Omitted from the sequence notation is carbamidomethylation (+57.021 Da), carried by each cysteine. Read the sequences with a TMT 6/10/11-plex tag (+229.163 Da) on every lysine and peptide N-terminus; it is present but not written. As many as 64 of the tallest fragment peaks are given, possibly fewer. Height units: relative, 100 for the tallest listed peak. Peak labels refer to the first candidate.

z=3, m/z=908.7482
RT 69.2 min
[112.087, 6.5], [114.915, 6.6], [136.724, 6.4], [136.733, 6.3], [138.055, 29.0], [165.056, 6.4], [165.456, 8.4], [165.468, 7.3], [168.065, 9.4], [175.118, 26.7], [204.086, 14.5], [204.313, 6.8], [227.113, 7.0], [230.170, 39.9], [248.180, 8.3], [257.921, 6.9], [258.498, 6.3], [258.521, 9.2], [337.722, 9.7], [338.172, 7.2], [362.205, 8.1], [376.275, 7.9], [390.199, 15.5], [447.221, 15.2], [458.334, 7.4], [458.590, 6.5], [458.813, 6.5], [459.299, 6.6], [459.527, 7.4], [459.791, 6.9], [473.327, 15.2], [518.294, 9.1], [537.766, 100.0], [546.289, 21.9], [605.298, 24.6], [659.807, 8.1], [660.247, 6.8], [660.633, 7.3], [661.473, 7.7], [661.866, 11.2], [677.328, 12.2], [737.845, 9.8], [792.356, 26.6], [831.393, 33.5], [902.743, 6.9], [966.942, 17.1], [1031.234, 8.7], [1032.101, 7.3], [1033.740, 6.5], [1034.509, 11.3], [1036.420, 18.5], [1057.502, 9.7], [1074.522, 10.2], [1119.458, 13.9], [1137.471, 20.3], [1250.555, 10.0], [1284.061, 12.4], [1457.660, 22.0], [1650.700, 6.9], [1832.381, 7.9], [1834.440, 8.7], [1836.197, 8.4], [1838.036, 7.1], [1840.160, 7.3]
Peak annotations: 175.118 -> y1, 605.298 -> y5, 831.393 -> y7, 1074.522 -> y9, 537.766 -> y9^2, 737.845 -> y13^2, 966.942 -> y17^2, 390.199 -> b1, 447.221 -> b2, 546.289 -> b3, 677.328 -> b4, 792.356 -> b5, 1036.420 -> b7, 1137.471 -> b8, 1250.555 -> b9, 1650.700 -> b13, 1057.502 -> y9-17, 1457.660 -> y13-17, 1119.458 -> b8-18, 362.205 -> a1, 518.294 -> a3, 902.743 -> parent-18^3, 112.087 -> R-17 immonium, 230.170 -> cleaved tag
Candidate peptides:
#1 CGVMDDETLPTSDSRPESQNTR - 0.99
PTMs: only the fixed ones; Elemental formula: C105[13C]4H179N32[15N]O44S2; Monoisotopic mass: 2723.2330 Da; Precursor error: -3.7 ppm; Bond coverage: 12 of 21; Protein: A disintegrin and metalloproteinase with thrombospondin motifs 1 (Adamts1, P97857); Location: 206-227; Residues whose order the peaks leave open: D6-E7, P10-D13, S14-R15, P16-E17, S18-T21

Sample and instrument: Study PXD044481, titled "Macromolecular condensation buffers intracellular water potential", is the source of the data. This one is from Mus musculus. Sample conditions: material: primary lung fibroblasts; tmt channels: control, hypoosmotic, hyperosmotic, low temperature, high temperature (duplicates) mixed in one run. Enzyme: trypsin. MS/MS on Q Exactive, fragmentation by HCD.